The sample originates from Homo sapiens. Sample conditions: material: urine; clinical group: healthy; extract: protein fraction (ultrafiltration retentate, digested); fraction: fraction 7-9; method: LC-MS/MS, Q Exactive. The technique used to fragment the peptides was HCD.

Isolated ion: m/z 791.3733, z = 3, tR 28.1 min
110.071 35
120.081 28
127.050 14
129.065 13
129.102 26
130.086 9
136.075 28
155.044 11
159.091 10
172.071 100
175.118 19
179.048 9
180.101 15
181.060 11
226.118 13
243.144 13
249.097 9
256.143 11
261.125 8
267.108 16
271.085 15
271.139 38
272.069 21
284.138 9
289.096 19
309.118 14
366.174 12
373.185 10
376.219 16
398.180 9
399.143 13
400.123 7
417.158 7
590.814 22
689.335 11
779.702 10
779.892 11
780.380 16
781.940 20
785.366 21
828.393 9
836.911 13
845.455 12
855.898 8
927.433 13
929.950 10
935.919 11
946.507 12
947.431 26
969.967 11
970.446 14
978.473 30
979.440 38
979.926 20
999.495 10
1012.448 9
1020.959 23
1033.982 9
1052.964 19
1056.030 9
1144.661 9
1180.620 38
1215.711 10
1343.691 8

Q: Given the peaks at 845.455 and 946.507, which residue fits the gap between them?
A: The two peaks differ by 101.052; this matches threonine (T), residue mass 101.048.

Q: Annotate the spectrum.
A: {"y(1)": 175.118, "y(7)": 845.455, "y(8)": 946.507, "y(10)": 1180.620, "y(10)++": 590.814, "y(11)": 1343.691, "y(13)++": 779.892, "y(14)++": 836.911, "y(15)++": 929.950, "y(16)++": 978.473, "b(2)": 289.096, "b(3)": 417.158, "y(14)-NH3++": 828.393, "y(16)-NH3++": 969.967, "y(17)-NH3++": 1033.982, "b(2)-H2O": 271.085, "b(2)-NH3": 272.069, "b(3)-H2O": 399.143, "b(3)-NH3": 400.123, "p-H2O+++": 785.366, "internal PWN": 398.180, "immonium H": 110.071, "immonium F": 120.081, "immonium Y": 136.075, "immonium W": 159.091}

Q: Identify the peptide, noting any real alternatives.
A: {"QC[+57.0215]QPWNSQYPHTHTFTALR": "almost certain, 99%"}

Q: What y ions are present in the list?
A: y1, y7, y8, y10, y11, y13, y14, y15 and y16.

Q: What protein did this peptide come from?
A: Inactive tyrosine-protein kinase transmembrane receptor ROR1 (ROR1, Q01973), residues 333 to 351.